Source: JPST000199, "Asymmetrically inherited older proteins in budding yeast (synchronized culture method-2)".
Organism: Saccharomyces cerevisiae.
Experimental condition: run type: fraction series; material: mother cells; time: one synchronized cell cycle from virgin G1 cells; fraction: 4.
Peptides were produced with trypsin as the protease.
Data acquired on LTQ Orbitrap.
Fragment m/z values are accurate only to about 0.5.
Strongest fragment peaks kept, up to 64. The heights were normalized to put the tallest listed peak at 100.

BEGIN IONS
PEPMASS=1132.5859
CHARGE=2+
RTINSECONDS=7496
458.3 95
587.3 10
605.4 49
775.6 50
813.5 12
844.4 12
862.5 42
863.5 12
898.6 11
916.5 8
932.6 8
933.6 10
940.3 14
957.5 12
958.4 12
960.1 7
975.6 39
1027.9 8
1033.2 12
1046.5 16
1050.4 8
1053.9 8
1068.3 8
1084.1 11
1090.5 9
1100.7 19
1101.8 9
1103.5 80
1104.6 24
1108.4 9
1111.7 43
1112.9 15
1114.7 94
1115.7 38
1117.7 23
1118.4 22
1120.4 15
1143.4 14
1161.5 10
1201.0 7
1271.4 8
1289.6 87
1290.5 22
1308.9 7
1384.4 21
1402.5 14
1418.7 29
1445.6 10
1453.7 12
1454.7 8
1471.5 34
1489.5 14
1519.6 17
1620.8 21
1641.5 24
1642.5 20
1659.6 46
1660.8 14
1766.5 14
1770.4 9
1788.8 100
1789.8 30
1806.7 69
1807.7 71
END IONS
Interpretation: LTIANMTTEWGALSGLFPVDK
Confidence: 99%
Runners-up: none
Mods: none
Chemical formula: C103H162N24O31S
Theoretical neutral mass: 2263.1559 Da
Precursor mass error: +0.6 ppm
Explained intensity: 54%
Bonds covered: 10 of 20
Protein match: Homoaconitase, mitochondrial (LYS4, P49367)
Taxon: Saccharomyces cerevisiae
Measured neutral mass: 2263.157 Da
What each peak is:
y4: 458.3
y5: 605.4
y7: 775.6
y8: 862.5
y10: 1046.5
y11: 1103.5
y13: 1418.7
y14: 1519.6
y15: 1620.8
y17²⁺: 933.6
b10: 1161.5
b13: 1402.5
b16: 1659.6
y5-H2O: 587.3
y8-H2O: 844.4
y18-H2O²⁺: 960.1
b10-H2O: 1143.4
b12-H2O: 1271.4
b17-H2O: 1788.8
b9-H2O or y9-H2O: 957.5
b9-NH3 or y9-NH3: 958.4
y9 or b9: 975.6
y12 or b12: 1289.6
y8+i: 863.5
y11+i: 1104.6
b16+i: 1660.8
b17-H2O+i: 1789.8